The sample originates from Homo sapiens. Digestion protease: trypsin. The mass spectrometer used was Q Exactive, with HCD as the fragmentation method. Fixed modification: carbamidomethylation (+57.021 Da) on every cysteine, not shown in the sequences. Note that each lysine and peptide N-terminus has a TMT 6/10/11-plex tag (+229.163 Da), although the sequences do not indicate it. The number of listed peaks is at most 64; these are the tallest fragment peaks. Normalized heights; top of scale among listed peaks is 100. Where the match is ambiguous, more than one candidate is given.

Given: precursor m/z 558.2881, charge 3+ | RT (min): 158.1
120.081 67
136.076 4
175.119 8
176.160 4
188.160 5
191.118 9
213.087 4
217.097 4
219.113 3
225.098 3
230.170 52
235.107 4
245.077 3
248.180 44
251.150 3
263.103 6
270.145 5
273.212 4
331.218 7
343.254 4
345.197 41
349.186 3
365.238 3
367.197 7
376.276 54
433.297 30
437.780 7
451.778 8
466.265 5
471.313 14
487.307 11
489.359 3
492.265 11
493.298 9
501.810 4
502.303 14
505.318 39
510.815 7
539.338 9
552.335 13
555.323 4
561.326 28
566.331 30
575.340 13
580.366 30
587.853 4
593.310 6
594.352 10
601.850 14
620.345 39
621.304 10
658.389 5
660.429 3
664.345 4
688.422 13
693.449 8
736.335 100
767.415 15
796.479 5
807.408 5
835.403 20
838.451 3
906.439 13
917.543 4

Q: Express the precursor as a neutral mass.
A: First m/z − 1.00728, then × 3: 1671.842 Da.

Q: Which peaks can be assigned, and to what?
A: 376.276 = y1 +K; 505.318 = y2 +E; 620.345 = y3 +D; 767.415 = y4 +F; 838.451 = y5 +A; 345.197 = b1 +N[Deamidated]; 492.265 = b2 +F; 621.304 = b3 +E; 736.335 = b4 +D; 835.403 = b5 +V; 906.439 = b6 +A; 487.307 = y2-H2O; 593.310 = a3; 807.408 = a5; 191.118 = internal AF-CO; 219.113 = internal AF; 235.107 = internal FD-CO; 245.077 = internal ED; 263.103 = internal FD; 120.081 = Imm-F; 230.170 = whole tag

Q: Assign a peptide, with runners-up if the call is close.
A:
* N[Deamidated]FEDVAFDEK (secure)

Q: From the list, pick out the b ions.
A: b1, b2, b3, b4, b5 and b6.

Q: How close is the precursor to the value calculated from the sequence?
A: Since the calculated m/z is 558.2872, the error works out to +1.6 ppm.

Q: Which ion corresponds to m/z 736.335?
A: The m/z 736.335 peak is b4, meaning the first 4 residues (NFED), charge 1+.

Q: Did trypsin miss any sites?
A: No, none.